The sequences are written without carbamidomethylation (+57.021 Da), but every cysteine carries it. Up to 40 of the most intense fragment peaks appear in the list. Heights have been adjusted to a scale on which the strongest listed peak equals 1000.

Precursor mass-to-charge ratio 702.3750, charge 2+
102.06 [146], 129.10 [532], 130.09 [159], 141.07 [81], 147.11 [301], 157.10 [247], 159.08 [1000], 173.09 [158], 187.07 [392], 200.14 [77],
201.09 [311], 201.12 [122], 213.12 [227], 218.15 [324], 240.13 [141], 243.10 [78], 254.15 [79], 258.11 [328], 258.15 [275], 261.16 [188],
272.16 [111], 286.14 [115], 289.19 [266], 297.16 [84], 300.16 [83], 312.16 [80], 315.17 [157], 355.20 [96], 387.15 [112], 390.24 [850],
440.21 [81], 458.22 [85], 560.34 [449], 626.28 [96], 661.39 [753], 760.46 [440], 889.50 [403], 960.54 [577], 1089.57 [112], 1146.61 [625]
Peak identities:
mz,ion
147.11,y1
218.15,y2
289.19,y3
390.24,y4
560.34,y6
661.39,y7
760.46,y8
889.50,y9
960.54,y10
1146.61,y12
159.08,b2
258.15,b3
315.17,b4
129.10,y1-H2O
130.09,y1-NH3
200.14,y2-H2O
201.12,y2-NH3
272.16,y3-NH3
141.07,b2-H2O
240.13,b3-H2O
297.16,b4-H2O
626.28,b7-H2O
157.10,int GV
173.09,int TA
187.07,int GE
201.09,int EA
258.11,int GEA
286.14,int VGE
300.16,int AEV
387.15,int GEAE
102.06,immonium E
Candidate: TGVGEAEVTGITAAK (0.99)
Chemical formula: C59H102N16O23 | Calculated monoisotopic mass: 1402.7304 Da | Error: +3.6 ppm | Residues the ladder does not order: T1-G2, G10-I11

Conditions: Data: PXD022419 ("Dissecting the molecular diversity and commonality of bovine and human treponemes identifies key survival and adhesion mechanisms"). Conditions of this sample: material: cell pellet. Digestion protease: trypsin. Instrument used: Q Exactive.